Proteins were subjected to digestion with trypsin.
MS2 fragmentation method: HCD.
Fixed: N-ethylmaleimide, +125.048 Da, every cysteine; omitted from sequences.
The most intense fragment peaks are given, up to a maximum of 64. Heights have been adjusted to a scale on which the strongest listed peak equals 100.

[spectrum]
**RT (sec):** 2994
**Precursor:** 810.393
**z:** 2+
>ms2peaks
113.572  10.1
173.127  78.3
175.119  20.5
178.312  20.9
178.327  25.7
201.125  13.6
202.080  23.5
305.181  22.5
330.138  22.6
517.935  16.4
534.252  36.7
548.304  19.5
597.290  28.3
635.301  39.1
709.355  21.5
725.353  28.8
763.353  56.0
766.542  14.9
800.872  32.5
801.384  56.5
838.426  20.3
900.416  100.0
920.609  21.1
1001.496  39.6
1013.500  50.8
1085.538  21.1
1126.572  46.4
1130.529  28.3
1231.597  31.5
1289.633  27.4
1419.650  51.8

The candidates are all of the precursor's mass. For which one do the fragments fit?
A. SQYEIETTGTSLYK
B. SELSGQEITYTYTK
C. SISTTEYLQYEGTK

C. Count the b and y ions that match: 0 for A, 0 for B and 9 for C.

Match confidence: 99%
Interpreted peaks: 305.181 (y3), 597.290 (y5), 725.353 (y6), 838.426 (y7), 1001.496 (y8), 1130.529 (y9), 1231.597 (y10), 1419.650 (y12), 201.125 (b2), 173.127 (a2), 801.384 (parent-H2O²⁺)